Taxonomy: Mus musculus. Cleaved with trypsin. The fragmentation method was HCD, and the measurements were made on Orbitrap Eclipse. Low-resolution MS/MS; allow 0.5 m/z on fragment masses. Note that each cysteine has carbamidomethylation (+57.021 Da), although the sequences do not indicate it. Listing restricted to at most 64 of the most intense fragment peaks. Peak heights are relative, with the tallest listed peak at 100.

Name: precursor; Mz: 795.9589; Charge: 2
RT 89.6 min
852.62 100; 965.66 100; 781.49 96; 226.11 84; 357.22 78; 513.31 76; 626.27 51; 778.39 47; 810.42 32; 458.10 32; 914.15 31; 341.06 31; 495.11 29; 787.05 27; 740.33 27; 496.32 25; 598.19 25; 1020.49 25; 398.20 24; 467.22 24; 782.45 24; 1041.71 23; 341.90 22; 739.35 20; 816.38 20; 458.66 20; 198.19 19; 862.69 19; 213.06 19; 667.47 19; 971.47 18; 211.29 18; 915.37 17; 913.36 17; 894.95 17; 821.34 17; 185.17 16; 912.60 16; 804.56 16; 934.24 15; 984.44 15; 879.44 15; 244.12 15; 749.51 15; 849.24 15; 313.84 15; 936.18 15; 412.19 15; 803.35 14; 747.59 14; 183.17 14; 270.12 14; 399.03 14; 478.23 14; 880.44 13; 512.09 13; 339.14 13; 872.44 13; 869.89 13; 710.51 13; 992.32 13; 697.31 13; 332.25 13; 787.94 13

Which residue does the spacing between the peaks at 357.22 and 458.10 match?
Taking the difference yields 100.88, in agreement with threonine (T), residue mass 101.05.

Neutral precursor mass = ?
The m/z less the proton mass (1.00728), all multiplied by 2, is 1589.903 Da.

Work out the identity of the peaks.
852.62 y8, 965.66 y9, 781.49 y7, 226.11 b2, 357.22 y3, 513.31 b5, 626.27 b6, 810.42 b8, 458.10 y4, 341.06 b3, 495.11 b5-H2O, 787.05 precursor-H2O++, 598.19 a6, 1020.49 b10, 398.20 b4, 782.45 y7 13C, 739.35 b7, 198.19 a2, 667.47 y6-NH3, 747.59 y14++

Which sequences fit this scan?
PQDGDIIAPLITPLK
Match confidence: 0.99

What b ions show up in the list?
b2, b3, b4, b5, b6, b7, b8 and b10.